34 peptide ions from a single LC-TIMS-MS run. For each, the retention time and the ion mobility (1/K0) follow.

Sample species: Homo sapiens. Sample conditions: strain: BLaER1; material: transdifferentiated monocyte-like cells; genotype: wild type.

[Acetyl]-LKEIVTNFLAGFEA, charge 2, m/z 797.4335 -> 1/K0 1.025, RT 94.6 min
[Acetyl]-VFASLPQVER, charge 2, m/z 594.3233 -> 1/K0 0.904, RT 75.3 min
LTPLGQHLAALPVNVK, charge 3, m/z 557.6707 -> 1/K0 0.881, RT 64.4 min
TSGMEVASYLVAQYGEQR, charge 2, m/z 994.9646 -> 1/K0 1.152, RT 78.9 min
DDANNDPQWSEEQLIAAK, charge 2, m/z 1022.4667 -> 1/K0 1.135, RT 62.3 min
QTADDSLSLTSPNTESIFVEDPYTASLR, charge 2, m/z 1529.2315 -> 1/K0 1.509, RT 84.8 min
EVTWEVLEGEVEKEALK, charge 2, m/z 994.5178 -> 1/K0 1.230, RT 82.9 min
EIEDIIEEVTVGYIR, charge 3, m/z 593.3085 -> 1/K0 0.880, RT 91.2 min
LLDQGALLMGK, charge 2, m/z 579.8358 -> 1/K0 0.893, RT 61.0 min
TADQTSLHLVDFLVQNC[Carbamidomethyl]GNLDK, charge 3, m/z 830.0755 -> 1/K0 0.954, RT 82.7 min
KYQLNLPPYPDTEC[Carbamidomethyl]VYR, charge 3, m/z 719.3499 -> 1/K0 0.887, RT 64.8 min
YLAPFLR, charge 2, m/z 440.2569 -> 1/K0 0.786, RT 59.2 min
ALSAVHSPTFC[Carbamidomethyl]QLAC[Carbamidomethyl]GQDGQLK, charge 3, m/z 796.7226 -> 1/K0 0.947, RT 57.1 min
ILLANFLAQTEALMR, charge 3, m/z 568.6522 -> 1/K0 0.865, RT 93.5 min
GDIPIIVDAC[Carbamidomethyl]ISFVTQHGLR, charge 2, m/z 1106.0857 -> 1/K0 1.334, RT 87.0 min
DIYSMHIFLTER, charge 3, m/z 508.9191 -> 1/K0 0.778, RT 73.4 min
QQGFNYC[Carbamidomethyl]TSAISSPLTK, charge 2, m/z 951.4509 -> 1/K0 1.128, RT 60.6 min
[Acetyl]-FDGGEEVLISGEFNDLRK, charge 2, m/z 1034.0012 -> 1/K0 1.296, RT 82.9 min
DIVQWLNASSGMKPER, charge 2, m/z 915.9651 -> 1/K0 1.147, RT 73.2 min
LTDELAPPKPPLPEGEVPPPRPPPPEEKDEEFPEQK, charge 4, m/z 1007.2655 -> 1/K0 0.951, RT 63.4 min
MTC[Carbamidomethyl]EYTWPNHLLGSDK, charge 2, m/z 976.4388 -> 1/K0 1.154, RT 61.9 min
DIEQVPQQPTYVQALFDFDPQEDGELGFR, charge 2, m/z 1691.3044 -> 1/K0 1.508, RT 93.4 min
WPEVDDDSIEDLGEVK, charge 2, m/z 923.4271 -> 1/K0 1.100, RT 75.6 min
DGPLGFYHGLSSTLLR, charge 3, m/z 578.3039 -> 1/K0 0.867, RT 79.3 min
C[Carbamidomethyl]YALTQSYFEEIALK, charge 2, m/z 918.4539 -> 1/K0 1.120, RT 80.5 min
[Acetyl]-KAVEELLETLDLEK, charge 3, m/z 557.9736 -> 1/K0 0.797, RT 62.6 min
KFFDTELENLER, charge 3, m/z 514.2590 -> 1/K0 0.774, RT 63.7 min
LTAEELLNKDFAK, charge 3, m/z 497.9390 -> 1/K0 0.788, RT 61.7 min
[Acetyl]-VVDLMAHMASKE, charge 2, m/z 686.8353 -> 1/K0 0.970, RT 67.1 min
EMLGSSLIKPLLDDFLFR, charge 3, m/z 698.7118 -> 1/K0 0.884, RT 95.0 min
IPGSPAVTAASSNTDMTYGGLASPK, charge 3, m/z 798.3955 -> 1/K0 1.002, RT 60.9 min
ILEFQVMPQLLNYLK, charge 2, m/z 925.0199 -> 1/K0 1.122, RT 92.8 min
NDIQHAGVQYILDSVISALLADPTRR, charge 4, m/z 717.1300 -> 1/K0 0.913, RT 95.2 min
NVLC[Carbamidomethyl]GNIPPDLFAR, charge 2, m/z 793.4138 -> 1/K0 1.034, RT 75.8 min